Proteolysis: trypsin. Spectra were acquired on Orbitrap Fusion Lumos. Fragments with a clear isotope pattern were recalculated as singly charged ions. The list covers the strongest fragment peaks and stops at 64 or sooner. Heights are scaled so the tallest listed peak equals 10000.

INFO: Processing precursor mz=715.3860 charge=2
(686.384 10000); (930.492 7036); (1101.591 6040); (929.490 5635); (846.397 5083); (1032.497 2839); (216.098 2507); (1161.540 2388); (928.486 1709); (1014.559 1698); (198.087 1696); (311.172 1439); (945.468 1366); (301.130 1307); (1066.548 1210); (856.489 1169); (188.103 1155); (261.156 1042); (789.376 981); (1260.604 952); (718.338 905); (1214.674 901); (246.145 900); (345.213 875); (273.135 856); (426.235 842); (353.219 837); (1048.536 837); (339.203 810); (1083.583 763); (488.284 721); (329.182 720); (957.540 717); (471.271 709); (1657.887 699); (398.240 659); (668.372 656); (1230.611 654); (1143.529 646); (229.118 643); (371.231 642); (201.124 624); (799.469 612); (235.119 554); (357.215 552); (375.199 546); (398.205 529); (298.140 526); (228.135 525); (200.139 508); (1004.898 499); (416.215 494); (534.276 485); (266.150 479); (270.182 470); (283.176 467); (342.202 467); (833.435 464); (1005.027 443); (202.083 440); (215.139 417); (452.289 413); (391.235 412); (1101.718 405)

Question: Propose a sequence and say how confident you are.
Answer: NTISGTGIPTGGINK
Conf.: 99%

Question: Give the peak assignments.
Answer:
188.103 a2+
198.087 b2-H2O+
216.098 b2+
228.135 int(GGI)
261.156 y2+
311.172 b3-H2O+
329.182 b3+
357.215 y3-NH3+
391.235 y8-H2O++
398.205 b4-H2O+
416.215 b4+
426.235 int(PTGGI)
488.284 y5+
668.372 y7-H2O+
686.384 y7+
799.469 y8+
856.489 y9+
957.540 y10+
1014.559 y11+
1083.583 y12-H2O+
1101.591 y12+
1214.674 y13+

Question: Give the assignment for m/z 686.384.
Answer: The ion observed at m/z 686.384 is y7+. It represents the last 7 residues (PTGGINK), charge 1+.